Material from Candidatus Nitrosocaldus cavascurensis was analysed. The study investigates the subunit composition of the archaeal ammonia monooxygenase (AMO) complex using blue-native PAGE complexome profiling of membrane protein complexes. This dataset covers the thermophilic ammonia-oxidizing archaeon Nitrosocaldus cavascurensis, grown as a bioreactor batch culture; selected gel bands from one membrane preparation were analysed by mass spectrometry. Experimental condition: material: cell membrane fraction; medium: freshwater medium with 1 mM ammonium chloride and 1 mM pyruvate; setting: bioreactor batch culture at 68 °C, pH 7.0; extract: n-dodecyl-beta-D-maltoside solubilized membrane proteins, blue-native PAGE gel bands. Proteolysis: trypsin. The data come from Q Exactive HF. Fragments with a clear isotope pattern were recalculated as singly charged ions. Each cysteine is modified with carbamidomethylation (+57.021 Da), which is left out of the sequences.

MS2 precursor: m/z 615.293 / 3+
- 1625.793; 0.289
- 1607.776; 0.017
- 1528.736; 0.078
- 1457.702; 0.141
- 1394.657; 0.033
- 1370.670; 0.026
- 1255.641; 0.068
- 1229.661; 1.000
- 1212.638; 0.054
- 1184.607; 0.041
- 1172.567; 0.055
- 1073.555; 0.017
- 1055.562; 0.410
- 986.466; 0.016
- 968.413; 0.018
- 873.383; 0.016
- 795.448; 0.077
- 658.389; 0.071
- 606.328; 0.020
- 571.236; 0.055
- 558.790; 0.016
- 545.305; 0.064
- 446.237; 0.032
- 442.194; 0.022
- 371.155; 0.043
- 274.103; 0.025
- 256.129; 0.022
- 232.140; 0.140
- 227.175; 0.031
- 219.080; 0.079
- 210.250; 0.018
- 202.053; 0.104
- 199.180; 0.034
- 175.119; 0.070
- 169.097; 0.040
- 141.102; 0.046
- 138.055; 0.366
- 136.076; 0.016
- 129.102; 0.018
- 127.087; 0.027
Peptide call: AM[Oxidation]PASDAEPYHLVVDGR
ID confidence: firm
PTMs: oxidation on M2; Formula: C79H122N22O27S; Calculated monoisotopic mass: 1842.8570 Da; Cleavages seen: 13 of 16; Measured neutral mass: 1842.857 Da; Cleavage: one end was not made by the enzyme
Peak annotations:
* 1055.562 = y9
* 1625.793 = y15
* 1457.702 = y13
* 232.140 = y2
* 219.080 = b2
* 1528.736 = y14
* 795.448 = y7
* 658.389 = y6
* 175.119 = y1
* 1255.641 = y11
* 545.305 = y5
* 571.236 = int. PASDAE
* 141.102 = int. PA-CO
* 371.155 = int. PASD
* 1184.607 = y10
* 169.097 = int. PA
* 446.237 = y4
* 1370.670 = y12
* 274.103 = int. ASD
* 442.194 = int. PASDA
* 256.129 = int. PAS
* 1607.776 = y15-H2O
* 136.076 = immonium Y